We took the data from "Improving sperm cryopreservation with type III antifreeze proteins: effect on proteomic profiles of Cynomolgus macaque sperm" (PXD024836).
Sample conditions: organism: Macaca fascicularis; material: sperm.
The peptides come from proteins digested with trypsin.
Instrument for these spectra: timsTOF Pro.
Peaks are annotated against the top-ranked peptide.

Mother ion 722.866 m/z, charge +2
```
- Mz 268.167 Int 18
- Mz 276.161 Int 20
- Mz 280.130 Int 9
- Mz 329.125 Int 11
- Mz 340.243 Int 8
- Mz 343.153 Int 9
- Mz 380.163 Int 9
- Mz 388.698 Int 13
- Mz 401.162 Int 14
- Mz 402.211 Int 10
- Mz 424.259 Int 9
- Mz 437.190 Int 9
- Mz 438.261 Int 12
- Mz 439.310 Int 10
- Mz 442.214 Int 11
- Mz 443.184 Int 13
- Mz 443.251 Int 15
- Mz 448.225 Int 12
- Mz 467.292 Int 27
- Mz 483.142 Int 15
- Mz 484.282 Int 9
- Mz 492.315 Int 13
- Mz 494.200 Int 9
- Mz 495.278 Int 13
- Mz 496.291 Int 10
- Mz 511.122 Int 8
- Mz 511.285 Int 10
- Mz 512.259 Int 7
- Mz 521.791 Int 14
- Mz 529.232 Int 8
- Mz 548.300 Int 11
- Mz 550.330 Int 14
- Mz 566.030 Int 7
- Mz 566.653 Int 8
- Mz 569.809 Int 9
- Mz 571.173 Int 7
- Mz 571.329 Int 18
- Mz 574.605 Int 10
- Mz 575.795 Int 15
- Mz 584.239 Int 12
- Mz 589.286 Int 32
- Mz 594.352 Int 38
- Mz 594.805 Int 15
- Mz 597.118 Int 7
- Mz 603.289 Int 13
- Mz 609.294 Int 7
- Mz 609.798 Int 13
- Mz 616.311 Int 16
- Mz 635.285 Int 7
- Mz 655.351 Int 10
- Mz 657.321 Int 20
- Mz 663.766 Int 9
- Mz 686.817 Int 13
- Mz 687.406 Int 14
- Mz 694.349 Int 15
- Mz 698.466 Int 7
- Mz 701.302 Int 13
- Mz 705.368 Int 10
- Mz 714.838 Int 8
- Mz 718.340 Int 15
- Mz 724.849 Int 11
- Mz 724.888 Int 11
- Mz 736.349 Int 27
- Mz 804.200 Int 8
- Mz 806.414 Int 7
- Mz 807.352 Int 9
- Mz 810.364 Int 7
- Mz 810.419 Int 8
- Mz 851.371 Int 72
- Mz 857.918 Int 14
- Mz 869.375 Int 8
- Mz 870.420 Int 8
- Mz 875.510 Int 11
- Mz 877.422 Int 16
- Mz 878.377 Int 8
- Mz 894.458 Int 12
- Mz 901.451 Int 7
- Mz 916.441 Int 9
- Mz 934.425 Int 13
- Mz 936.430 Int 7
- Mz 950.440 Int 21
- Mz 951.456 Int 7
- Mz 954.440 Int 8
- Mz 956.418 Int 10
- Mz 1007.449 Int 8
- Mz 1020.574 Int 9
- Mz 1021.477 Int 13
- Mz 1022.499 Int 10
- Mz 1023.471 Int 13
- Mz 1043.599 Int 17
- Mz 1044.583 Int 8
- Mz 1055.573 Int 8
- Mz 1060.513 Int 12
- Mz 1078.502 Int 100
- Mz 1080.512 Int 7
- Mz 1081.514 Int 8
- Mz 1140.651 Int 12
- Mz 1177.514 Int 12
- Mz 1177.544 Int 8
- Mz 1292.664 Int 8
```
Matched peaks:
| m/z | ion |
|---|---|
| 268.17 | b(3)+ |
| 276.16 | y(2)+ |
| 467.29 | a(6)+ |
| 495.28 | b(6)+ |
| 589.29 | y(12)++ |
| 594.35 | b(7)+ |
| 694.35 | y(14)++ |
| 718.34 | y(7)-H2O+ |
| 736.35 | y(7)+ |
| 851.37 | y(8)+ |
| 877.42 | b(10)-NH3+ |
| 894.46 | b(10)+ |
| 950.44 | y(9)+ |
| 1021.48 | y(10)+ |
| 1078.50 | y(11)+ |
Hits:
#1 GPLVGAVDQGTSSTR [confident]
PTMs: none
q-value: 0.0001
Observed mass: 1443.717 Da
Residues the ladder does not order: P2-L3, Q9-G10, T11-S13, T14-R15